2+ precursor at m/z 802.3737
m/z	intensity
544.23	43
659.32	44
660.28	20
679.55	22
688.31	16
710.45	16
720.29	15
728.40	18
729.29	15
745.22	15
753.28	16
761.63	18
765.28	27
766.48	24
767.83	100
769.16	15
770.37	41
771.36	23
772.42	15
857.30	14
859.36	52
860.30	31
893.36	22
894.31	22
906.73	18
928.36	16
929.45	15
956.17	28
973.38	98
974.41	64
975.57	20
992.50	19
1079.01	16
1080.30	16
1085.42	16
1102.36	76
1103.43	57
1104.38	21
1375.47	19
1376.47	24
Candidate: IDSWENAEDFLEK(+8), probability 0.99
Modified residues: a heavy SILAC label on K13; Mass error: +2.2 ppm; Explained intensity: 49%; From protein: Nucleolar GTP-binding protein 2 (GNL2, Q13823); Species: Homo sapiens
Annotation:
- y4, 544.23
- y5, 659.32
- y5 13C, 660.28
- y11²⁺, 688.31
- b6, 745.22
- y7, 859.36
- y7 13C, 860.30
- b8-NH3, 928.36
- y8, 973.38
- y8 13C, 974.41
- y9-NH3, 1085.42
- y9, 1102.36
- y9 13C, 1103.43
- y11, 1375.47

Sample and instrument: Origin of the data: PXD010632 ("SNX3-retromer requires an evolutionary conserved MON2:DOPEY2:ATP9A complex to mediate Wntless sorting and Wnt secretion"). Material from Homo sapiens was analysed. The sample: strain: RPE-1; material: cell lysate; extract: GFP nanotrap immunoprecipitation; silac channels: GFP (light), GFP-SNX3 (medium), GFP-SNX12 (heavy). Cleavage enzyme: trypsin. Instrument: LTQ Orbitrap Velos (fragmentation by CID). The fragment scans are low resolution (about ±0.5 m/z).